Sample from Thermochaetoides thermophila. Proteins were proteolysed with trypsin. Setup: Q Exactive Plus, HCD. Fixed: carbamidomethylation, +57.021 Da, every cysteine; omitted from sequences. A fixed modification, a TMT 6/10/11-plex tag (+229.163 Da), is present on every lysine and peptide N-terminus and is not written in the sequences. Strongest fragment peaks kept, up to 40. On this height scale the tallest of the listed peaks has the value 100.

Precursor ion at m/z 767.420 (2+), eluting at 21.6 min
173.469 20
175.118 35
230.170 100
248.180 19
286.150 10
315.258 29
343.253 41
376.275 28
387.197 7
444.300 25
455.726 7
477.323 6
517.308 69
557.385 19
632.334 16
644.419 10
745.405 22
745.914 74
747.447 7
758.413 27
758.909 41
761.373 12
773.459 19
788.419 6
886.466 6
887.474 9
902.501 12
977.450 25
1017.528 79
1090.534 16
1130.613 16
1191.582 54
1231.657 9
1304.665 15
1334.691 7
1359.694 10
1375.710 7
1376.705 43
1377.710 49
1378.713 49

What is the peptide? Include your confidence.
ITLSEEDLTQR
Chance of being right: 99%

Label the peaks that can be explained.
175.118 (y1); 230.170 (cleaved tag); 286.150 (y2-NH3); 315.258 (a1); 343.253 (b1); 387.197 (y3-NH3); 444.300 (b2); 517.308 (y4); 557.385 (b3); 632.334 (y5); 644.419 (b4); 758.413 (prec-H2O++); 758.909 (prec-NH3++); 761.373 (y6); 773.459 (b5); 902.501 (b6); 977.450 (y8); 1017.528 (b7); 1090.534 (y9); 1130.613 (b8); 1191.582 (y10); 1231.657 (b9)

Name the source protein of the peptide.
Putative mRNA transport regulator (Mtr10) protein (CTHT_0038270, G0S8J1, Chaetomium thermophilum), residues 164 to 174.

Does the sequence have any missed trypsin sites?
Count: 0.

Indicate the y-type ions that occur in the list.
y1, y4, y5, y6, y8, y9 and y10.

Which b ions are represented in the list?
b1, b2, b3, b4, b5, b6, b7, b8 and b9.